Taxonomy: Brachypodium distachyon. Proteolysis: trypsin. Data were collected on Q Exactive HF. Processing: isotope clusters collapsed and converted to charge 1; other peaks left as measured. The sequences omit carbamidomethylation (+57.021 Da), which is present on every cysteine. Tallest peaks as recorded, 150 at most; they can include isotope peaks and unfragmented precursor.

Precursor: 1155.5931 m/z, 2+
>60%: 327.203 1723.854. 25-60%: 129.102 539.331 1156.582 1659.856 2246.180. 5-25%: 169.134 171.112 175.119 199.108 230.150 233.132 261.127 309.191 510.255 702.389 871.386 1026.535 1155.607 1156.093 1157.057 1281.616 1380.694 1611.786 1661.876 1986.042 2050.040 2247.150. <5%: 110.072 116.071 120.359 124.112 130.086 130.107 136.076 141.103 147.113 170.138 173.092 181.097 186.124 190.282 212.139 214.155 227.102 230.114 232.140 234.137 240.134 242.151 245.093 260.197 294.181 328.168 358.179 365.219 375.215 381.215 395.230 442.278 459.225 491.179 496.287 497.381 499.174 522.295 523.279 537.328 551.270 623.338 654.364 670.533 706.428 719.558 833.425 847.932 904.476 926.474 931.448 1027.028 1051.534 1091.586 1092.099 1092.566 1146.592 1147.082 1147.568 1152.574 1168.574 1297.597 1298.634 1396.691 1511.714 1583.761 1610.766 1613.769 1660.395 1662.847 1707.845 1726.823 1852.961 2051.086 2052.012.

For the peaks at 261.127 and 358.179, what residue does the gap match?
The peaks are 97.052 apart, matching proline (P) with residue mass 97.053.

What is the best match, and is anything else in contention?
M(ox)IPTKPM(ox)VVETFAMYPPLGR [99%]

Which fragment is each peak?
136.076 [imm. Y], 175.119 [y1], 232.140 [y2], 233.132 [a2], 234.137 [a2 iso1], 261.127 [b2], 294.181 [b3-CH4SO], 309.191 [internal PTK-H2O], 327.203 [internal PTK], 358.179 [b3], 365.219 [internal PPLG], 395.230 [b4-CH4SO], 442.278 [y4], 459.225 [b4], 522.295 [y5-NH3], 539.331 [y5], 702.389 [y6], 833.425 [y7], 904.476 [y8], 926.474 [y16^2], 1051.534 [y9], 1146.592 [prec-H2O^2], 1147.082 [prec-NH3^2], 1152.574 [y10], 1281.616 [y11], 1380.694 [y12], 1659.856 [y15-CH4SO], 1707.845 [b15-CH4SO], 1723.854 [y15], 1986.042 [y18-CH4SO], 2050.040 [y18]

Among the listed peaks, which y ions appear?
y1, y2, y4, y5, y6, y7, y8, y9, y10, y11, y12, y15, y16 and y18.